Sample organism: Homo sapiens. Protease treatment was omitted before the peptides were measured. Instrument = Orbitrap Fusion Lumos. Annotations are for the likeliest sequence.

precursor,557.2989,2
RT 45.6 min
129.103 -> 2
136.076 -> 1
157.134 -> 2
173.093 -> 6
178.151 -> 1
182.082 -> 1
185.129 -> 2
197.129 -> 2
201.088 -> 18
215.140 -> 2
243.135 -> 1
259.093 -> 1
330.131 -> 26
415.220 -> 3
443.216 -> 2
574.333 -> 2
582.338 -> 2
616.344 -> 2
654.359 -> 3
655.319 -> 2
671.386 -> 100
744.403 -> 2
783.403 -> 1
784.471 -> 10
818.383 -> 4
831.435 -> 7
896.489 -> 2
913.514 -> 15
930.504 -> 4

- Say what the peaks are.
  173.093  a2
201.088  b2
215.140  int. EI-CO
243.135  int. EI
259.093  int. EE
330.131  b3
415.220  a4
443.216  b4
574.333  y5
582.338  int. PSRIQ
654.359  y6-NH3
671.386  y6
783.403  b7
784.471  y7
896.489  b8
913.514  y8

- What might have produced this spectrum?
  AEEIPSRIQA (99%)

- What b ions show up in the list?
  b2, b3, b4, b7 and b8.

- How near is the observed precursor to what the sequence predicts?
  The calculated m/z comes out at 557.2986, for an error of +0.6 ppm.

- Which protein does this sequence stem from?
  Bromodomain adjacent to zinc finger domain protein 2A (BAZ2A, Q9UIF9), residues 638 to 647.

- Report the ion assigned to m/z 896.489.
  The annotation at m/z 896.489 is b8, which stands for the first 8 residues (AEEIPSRI), charge 1+.